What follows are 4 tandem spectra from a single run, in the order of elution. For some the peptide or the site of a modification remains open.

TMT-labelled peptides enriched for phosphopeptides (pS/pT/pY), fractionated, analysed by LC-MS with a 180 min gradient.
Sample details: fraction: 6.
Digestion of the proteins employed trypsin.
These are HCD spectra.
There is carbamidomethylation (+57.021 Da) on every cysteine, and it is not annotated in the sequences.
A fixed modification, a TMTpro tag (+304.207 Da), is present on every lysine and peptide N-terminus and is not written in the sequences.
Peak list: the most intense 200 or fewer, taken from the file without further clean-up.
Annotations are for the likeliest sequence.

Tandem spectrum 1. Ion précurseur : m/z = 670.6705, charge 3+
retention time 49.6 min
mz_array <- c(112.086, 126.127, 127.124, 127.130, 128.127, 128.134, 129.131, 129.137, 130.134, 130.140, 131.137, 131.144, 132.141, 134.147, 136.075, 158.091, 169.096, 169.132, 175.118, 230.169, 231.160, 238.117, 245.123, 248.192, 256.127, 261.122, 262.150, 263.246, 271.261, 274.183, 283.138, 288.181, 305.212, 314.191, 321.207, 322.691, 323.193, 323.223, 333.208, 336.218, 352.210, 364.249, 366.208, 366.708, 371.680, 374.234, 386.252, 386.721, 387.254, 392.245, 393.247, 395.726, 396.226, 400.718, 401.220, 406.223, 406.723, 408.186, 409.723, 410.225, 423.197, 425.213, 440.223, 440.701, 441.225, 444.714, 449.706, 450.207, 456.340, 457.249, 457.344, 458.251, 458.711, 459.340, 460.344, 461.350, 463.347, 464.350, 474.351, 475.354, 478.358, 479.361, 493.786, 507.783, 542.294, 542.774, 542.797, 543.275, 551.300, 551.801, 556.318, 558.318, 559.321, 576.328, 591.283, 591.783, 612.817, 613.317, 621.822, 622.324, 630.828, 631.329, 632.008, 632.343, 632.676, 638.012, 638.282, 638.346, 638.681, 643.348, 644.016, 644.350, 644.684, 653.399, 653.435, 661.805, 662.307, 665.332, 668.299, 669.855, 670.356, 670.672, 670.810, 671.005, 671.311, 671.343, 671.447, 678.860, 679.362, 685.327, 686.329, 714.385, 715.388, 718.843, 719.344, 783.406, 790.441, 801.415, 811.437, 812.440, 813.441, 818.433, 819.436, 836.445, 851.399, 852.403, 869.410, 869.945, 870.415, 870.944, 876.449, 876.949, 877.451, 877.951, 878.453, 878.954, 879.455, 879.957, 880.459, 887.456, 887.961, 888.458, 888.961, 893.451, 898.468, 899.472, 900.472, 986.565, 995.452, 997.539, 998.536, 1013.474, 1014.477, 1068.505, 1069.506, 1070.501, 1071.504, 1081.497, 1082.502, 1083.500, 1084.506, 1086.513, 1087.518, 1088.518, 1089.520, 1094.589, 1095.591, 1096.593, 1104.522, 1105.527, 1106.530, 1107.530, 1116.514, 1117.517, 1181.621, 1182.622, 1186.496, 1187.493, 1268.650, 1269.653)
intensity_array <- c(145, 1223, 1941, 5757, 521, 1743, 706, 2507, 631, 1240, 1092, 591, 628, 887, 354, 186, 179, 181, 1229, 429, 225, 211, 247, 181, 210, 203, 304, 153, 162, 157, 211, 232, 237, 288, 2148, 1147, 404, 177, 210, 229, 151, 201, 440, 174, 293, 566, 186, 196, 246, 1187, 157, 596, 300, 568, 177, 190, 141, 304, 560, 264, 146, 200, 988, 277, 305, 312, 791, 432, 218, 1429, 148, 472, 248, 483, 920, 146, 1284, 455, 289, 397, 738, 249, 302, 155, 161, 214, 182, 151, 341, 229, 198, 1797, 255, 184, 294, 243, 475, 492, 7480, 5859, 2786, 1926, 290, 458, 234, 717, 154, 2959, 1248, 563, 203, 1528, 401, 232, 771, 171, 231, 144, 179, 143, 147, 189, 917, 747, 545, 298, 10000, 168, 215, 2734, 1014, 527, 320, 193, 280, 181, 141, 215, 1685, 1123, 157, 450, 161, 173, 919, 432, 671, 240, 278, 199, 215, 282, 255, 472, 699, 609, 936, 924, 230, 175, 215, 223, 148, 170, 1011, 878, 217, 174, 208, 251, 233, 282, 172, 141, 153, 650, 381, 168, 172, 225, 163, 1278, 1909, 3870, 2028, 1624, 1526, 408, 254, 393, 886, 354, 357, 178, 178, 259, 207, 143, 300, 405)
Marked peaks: 175.12 y(1) +R; 457.25 y(4) +PGQ; 556.32 y(5) +V; 643.35 y(6) +S; 714.39 y(7) +A; 811.44 y(8) +P; 406.22 y(8)²⁺; 898.47 y(9) +S; 997.54 y(10) +V; 1094.59 y(11) +P; 1181.62 y(12) +S; 1268.65 y(13) +S; 231.16 b(1)²⁺ +R; 288.18 b(2)²⁺ +N; 371.68 b(3)²⁺ +S[Phospho]; 458.71 b(5)²⁺ +SS; 1013.47 b(6) +P; 158.09 y(1)-NH3; 440.22 y(4)-NH3; 322.69 b(3)-H3PO4²⁺; 366.21 b(4)-H3PO4²⁺; 818.43 b(5)-H3PO4; 409.72 b(5)-H3PO4²⁺; 449.71 b(5)-H2O²⁺; 995.45 b(6)-H2O; 507.78 b(7)-H3PO4²⁺; 551.30 b(8)-H3PO4²⁺; 591.28 b(8)-H2O²⁺; 678.86 b(11)-H3PO4²⁺; 718.84 b(11)-H2O²⁺; 638.01 precursor-H3PO4³⁺; 670.67 precursor³⁺; 238.12 internal-SPA-H2O; 256.13 internal-SPA; 283.14 internal-PGQ; 112.09 immonium R-NH3; 305.21 cleaved tag; 126.13 tag reporter; 127.12 tag reporter; 127.13 tag reporter; 128.13 tag reporter; 128.13 tag reporter; 129.13 tag reporter; 129.14 tag reporter; 130.13 tag reporter; 130.14 tag reporter; 131.14 tag reporter; 131.14 tag reporter; 132.14 tag reporter; 134.15 tag reporter; 323.19 b(3)-H3PO4²⁺ iso1; 366.71 b(4)-H3PO4²⁺ iso1; 406.72 y(8)²⁺ iso1; 410.23 b(5)-H3PO4²⁺ iso1; 441.23 y(4)-NH3 iso1; 450.21 b(5)-H2O²⁺ iso1; 458.25 y(4) iso1; 551.80 b(8)-H3PO4²⁺ iso1; 591.78 b(8)-H2O²⁺ iso1; 679.36 b(11)-H3PO4²⁺ iso1; 715.39 y(7) iso1; 719.34 b(11)-H2O²⁺ iso1; 812.44 y(8) iso1; 813.44 y(8) iso2; 819.44 b(5)-H3PO4 iso1; 899.47 y(9) iso1; 900.47 y(9) iso2; 998.54 y(10) iso1; 1014.48 b(6) iso1; 1095.59 y(11) iso1; 1096.59 y(11) iso2; 1182.62 y(12) iso1; 1269.65 y(13) iso1
Proposed sequence: RNS[Phospho]SSPVSPASVPGQR
Posterior probability: 0.99
Modified residues: phosphorylation on S3; Monoisotopic mass: 2009.0016 Da; Mass error: -5.9 ppm; Observed mass: 2008.990 Da; Order taken from the database: P13-Q15

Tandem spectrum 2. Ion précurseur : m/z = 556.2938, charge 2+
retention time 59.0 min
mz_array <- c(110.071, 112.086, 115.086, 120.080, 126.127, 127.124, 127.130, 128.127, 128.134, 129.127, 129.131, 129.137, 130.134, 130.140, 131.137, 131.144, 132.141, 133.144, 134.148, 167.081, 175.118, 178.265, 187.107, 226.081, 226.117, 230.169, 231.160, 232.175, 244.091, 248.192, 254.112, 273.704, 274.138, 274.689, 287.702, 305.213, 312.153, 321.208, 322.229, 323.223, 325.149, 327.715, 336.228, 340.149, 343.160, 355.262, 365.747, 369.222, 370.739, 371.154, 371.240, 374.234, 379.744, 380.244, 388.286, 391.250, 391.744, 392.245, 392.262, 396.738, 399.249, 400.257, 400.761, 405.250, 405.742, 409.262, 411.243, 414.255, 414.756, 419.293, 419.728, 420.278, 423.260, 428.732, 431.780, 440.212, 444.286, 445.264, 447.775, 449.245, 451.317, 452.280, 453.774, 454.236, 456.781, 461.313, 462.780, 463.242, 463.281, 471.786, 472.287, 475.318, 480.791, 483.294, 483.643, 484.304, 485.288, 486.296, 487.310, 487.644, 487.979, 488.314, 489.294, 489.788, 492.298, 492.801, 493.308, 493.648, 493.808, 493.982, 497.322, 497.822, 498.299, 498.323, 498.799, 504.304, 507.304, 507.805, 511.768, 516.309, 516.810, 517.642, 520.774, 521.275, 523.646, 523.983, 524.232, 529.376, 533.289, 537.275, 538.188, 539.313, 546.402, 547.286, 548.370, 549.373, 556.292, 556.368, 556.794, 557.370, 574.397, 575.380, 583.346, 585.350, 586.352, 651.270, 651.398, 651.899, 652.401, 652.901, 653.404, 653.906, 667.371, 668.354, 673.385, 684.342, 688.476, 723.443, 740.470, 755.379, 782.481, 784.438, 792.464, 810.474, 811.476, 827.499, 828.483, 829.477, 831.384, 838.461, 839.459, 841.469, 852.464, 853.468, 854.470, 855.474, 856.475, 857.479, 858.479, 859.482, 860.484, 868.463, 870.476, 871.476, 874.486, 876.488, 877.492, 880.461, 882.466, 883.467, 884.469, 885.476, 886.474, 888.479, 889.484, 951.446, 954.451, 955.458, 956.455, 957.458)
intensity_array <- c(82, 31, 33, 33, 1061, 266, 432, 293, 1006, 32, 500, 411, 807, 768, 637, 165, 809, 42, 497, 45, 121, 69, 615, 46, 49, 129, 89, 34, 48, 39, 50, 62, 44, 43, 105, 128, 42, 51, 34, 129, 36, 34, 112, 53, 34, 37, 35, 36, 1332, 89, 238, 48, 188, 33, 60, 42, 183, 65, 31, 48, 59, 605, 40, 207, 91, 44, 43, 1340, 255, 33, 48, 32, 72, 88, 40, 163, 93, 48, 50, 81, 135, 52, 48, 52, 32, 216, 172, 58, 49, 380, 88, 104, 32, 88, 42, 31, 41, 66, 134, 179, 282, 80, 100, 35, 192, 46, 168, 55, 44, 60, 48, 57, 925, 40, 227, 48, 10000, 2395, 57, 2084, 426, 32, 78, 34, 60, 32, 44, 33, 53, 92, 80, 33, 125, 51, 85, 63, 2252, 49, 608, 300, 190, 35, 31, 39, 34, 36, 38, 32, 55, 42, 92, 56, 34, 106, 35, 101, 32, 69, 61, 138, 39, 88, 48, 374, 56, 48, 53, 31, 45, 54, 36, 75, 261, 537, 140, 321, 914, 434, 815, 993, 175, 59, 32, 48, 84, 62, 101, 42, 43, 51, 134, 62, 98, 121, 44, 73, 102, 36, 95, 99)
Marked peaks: 187.11 y(2) +PA; 538.19 y(5) +PSS[Phospho]; 651.27 y(6) +L; 461.31 b(1) +R; 574.40 b(2) +L; 379.74 b(4)²⁺ +PS; 463.24 b(5)²⁺ +S[Phospho]; 511.77 b(6)²⁺ +P; 343.16 y(4)-H3PO4; 440.21 y(5)-H3PO4; 740.47 b(4)-H2O; 370.74 b(4)-H2O²⁺; 827.50 b(5)-H3PO4; 414.26 b(5)-H3PO4²⁺; 454.24 b(5)-H2O²⁺; 462.78 b(6)-H3PO4²⁺; 546.40 a(2); 507.30 precursor-H3PO4²⁺; 547.29 precursor-H2O²⁺; 556.29 precursor²⁺; 112.09 immonium R-NH3; 305.21 cleaved tag; 126.13 tag reporter; 127.12 tag reporter; 127.13 tag reporter; 128.13 tag reporter; 128.13 tag reporter; 129.13 tag reporter; 129.13 tag reporter; 129.14 tag reporter; 130.13 tag reporter; 130.14 tag reporter; 131.14 tag reporter; 131.14 tag reporter; 132.14 tag reporter; 133.14 tag reporter; 134.15 tag reporter; 371.24 b(4)-H2O²⁺ iso1; 380.24 b(4)²⁺ iso1; 414.76 b(5)-H3PO4²⁺ iso1; 463.28 b(6)-H3PO4²⁺ iso1; 507.81 precursor-H3PO4²⁺ iso1; 556.79 precursor²⁺ iso1
Proposed sequence: RLPSS[Phospho]PA
Posterior probability: 0.65
Lower-ranked matches: RLPS[Phospho]SPA 0.35
The fragments leave the site open.
Observed mass: 1110.573 Da

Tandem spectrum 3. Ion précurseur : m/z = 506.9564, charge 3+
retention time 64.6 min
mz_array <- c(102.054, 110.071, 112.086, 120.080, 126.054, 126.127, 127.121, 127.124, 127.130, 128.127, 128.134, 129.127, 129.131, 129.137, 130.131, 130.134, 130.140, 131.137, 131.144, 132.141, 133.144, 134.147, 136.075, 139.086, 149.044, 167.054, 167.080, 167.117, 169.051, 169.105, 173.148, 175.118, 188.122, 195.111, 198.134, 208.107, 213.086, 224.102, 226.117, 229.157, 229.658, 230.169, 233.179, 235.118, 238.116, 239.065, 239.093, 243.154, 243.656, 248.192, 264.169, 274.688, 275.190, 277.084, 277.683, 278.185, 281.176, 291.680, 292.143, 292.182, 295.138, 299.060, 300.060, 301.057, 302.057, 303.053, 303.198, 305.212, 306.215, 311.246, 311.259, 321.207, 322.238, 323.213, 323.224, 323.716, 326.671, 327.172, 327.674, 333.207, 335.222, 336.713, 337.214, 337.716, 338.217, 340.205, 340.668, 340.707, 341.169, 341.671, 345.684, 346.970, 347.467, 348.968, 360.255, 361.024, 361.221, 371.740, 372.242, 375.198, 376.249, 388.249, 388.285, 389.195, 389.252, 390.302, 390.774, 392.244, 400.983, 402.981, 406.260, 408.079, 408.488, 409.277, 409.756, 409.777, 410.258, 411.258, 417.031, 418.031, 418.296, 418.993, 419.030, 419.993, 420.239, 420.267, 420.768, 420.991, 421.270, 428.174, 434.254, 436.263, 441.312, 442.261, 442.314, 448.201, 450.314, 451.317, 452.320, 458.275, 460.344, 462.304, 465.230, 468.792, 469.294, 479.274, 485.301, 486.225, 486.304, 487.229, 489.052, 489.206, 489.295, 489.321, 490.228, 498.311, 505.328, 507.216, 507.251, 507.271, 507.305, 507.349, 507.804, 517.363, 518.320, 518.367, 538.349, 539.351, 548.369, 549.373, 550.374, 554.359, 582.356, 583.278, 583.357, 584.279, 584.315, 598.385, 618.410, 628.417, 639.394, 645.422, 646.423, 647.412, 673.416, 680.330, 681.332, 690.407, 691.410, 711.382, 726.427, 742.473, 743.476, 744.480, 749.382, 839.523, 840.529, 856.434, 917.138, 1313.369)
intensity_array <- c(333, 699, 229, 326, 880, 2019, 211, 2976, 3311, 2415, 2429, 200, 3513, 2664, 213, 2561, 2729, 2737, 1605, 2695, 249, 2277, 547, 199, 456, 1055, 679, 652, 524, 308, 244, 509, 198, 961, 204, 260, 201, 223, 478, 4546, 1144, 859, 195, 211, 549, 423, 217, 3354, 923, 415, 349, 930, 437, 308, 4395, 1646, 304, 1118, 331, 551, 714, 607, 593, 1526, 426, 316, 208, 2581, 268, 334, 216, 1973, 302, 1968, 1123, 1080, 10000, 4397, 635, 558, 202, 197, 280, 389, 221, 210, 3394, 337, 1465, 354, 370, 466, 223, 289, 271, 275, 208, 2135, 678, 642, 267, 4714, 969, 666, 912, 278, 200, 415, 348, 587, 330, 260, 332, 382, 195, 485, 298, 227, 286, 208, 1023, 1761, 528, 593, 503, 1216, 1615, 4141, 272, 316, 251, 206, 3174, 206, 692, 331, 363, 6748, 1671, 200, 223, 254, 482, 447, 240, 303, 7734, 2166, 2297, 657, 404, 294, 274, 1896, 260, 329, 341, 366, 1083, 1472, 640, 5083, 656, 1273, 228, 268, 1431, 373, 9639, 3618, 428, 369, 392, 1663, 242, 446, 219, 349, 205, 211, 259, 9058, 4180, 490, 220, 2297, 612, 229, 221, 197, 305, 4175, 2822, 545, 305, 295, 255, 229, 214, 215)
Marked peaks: 451.32 y(1) +K; 548.37 y(2) +P; 274.69 y(2)²⁺; 645.42 y(3) +P; 323.21 y(3)²⁺; 742.47 y(4) +P; 371.74 y(4)²⁺; 839.52 y(5) +P; 420.27 y(5)²⁺; 468.79 y(6)²⁺ +P; 486.23 b(1) +T[Phospho]; 583.28 b(2) +P; 680.33 b(3) +P; 485.30 b(2)-H3PO4; 582.36 b(3)-H3PO4; 305.21 cleaved tag; 126.13 tag reporter; 127.12 tag reporter; 127.12 tag reporter; 127.13 tag reporter; 128.13 tag reporter; 128.13 tag reporter; 129.13 tag reporter; 129.13 tag reporter; 129.14 tag reporter; 130.13 tag reporter; 130.13 tag reporter; 130.14 tag reporter; 131.14 tag reporter; 131.14 tag reporter; 132.14 tag reporter; 133.14 tag reporter; 134.15 tag reporter; 275.19 y(2)²⁺ iso1; 306.22 cleaved tag iso1; 323.72 y(3)²⁺ iso1; 372.24 y(4)²⁺ iso1; 452.32 y(1) iso1; 469.29 y(6)²⁺ iso1; 486.30 b(2)-H3PO4 iso1; 487.23 b(1) iso1; 549.37 y(2) iso1; 550.37 y(2) iso2; 583.36 b(3)-H3PO4 iso1; 584.28 b(2) iso1; 646.42 y(3) iso1; 681.33 b(3) iso1; 743.48 y(4) iso1; 744.48 y(4) iso2; 840.53 y(5) iso1
Proposed sequence: T[Phospho]PPPPPPK
Posterior probability: 0.99
Modified residues: phosphorylation on T1; Monoisotopic mass: 1517.8504 Da; Mass error: -2.0 ppm; Observed mass: 1517.847 Da; Order taken from the database: none

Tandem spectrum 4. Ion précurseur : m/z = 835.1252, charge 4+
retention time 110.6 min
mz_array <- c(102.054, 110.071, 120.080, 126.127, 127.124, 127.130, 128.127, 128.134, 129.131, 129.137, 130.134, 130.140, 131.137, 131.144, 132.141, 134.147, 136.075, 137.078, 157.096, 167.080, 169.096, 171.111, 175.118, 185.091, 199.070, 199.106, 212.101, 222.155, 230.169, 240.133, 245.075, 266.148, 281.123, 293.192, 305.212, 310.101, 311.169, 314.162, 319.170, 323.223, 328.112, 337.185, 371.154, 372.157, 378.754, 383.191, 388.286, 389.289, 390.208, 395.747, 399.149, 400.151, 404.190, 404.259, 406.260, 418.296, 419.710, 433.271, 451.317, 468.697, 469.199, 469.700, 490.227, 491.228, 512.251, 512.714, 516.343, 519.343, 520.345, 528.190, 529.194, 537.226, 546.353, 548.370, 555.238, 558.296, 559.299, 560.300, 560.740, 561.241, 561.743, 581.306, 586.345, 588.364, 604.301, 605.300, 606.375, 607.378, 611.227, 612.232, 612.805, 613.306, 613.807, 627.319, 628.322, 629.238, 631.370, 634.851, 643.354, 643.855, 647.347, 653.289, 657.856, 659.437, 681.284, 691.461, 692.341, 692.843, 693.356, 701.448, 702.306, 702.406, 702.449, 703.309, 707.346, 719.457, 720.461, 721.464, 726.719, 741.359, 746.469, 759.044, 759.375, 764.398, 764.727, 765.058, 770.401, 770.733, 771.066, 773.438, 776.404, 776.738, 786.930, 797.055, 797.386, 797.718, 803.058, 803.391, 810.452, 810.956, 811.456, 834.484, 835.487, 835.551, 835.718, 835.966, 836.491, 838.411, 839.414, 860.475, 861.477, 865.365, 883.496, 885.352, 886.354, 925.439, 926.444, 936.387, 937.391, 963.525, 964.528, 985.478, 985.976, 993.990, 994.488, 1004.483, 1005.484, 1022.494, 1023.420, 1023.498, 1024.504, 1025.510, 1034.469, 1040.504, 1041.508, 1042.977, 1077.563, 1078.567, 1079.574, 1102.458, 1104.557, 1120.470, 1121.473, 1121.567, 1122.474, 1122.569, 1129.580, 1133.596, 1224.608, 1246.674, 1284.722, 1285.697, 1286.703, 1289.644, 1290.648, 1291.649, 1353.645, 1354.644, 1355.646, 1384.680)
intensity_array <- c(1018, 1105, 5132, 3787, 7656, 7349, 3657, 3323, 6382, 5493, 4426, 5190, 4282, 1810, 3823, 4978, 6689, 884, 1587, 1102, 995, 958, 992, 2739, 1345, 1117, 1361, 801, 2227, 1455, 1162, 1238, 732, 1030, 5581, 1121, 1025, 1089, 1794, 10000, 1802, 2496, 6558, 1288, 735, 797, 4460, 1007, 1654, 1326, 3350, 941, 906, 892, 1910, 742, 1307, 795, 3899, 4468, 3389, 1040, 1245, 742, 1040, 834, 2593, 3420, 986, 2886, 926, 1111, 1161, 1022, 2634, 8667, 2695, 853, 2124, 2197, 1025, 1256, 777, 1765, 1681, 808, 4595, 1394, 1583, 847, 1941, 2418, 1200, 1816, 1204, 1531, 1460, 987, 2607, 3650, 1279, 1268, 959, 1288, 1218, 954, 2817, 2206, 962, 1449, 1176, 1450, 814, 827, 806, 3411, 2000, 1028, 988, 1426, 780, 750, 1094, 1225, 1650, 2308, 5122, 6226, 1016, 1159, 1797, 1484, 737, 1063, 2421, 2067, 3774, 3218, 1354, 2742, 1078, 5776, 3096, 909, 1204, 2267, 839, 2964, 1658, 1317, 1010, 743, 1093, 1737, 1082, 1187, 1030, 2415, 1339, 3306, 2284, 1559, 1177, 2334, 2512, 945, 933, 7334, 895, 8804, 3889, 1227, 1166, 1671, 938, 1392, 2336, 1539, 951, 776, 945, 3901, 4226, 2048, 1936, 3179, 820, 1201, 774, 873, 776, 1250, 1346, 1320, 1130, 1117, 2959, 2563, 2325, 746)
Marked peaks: 175.12 y(1) +R; 319.17 y(3) +GS; 390.21 y(4) +A; 558.30 y(6) +PA; 936.39 y(9) +PNS[Phospho]; 468.70 y(9)²⁺; 1023.42 y(10) +S; 1120.47 y(11) +P; 560.74 y(11)²⁺; 406.26 b(1) +T; 519.34 b(2) +I; 606.38 b(3) +S; 719.46 b(4) +I; 963.53 b(6) +DE; 1077.56 b(7) +N; 1224.61 b(8) +M[Oxidation]; 1353.65 b(9) +E; 627.32 y(7)-H3PO4; 314.16 y(7)-H3PO4²⁺; 741.36 y(8)-H3PO4; 838.41 y(9)-H3PO4; 419.71 y(9)-H3PO4²⁺; 925.44 y(10)-H3PO4; 1022.49 y(11)-H3PO4; 1102.46 y(11)-H2O; 588.36 b(3)-H2O; 701.45 b(4)-H2O; 1289.64 b(9)-CH4SO; 691.46 a(4); 240.13 internal-PAA; 371.15 internal-PTGD; 383.19 internal-PSPT; 555.24 internal-PSPTGD; 681.28 internal-PTGDFY; 102.05 immonium E; 120.08 immonium F; 136.08 immonium Y; 305.21 cleaved tag; 126.13 tag reporter; 127.12 tag reporter; 127.13 tag reporter; 128.13 tag reporter; 128.13 tag reporter; 129.13 tag reporter; 129.14 tag reporter; 130.13 tag reporter; 130.14 tag reporter; 131.14 tag reporter; 131.14 tag reporter; 132.14 tag reporter; 134.15 tag reporter; 137.08 immonium Y iso1; 372.16 internal-PTGD iso1; 469.20 y(9)²⁺ iso1; 469.70 y(9)²⁺ iso2; 520.35 b(2) iso1; 559.30 y(6) iso1; 560.30 y(6) iso2; 561.24 y(11)²⁺ iso1; 561.74 y(11)²⁺ iso2; 607.38 b(3) iso1; 628.32 y(7)-H3PO4 iso1; 702.45 b(4)-H2O iso1; 720.46 b(4) iso1; 721.46 b(4) iso2; 839.41 y(9)-H3PO4 iso1; 926.44 y(10)-H3PO4 iso1; 937.39 y(9) iso1; 964.53 b(6) iso1; 1023.50 y(11)-H3PO4 iso1; 1024.50 y(11)-H3PO4 iso2; 1025.51 y(11)-H3PO4 iso3; 1078.57 b(7) iso1; 1079.57 b(7) iso2; 1121.47 y(11) iso1; 1122.47 y(11) iso2; 1290.65 b(9)-CH4SO iso1; 1291.65 b(9)-CH4SO iso2; 1354.64 b(9) iso1; 1355.65 b(9) iso2
Proposed sequence: TISIDENM[Oxidation]EPSPTGDFYPSPNS[Phospho]PAAGSR
Posterior probability: 0.99
Modified residues: oxidation on M8 and phosphorylation on S22; Monoisotopic mass: 3336.4818 Da; Mass error: -3.0 ppm; Observed mass: 3336.472 Da; Order taken from the database: D5-E6, P10-Y17, P20-S22, P23-A24, G26-S27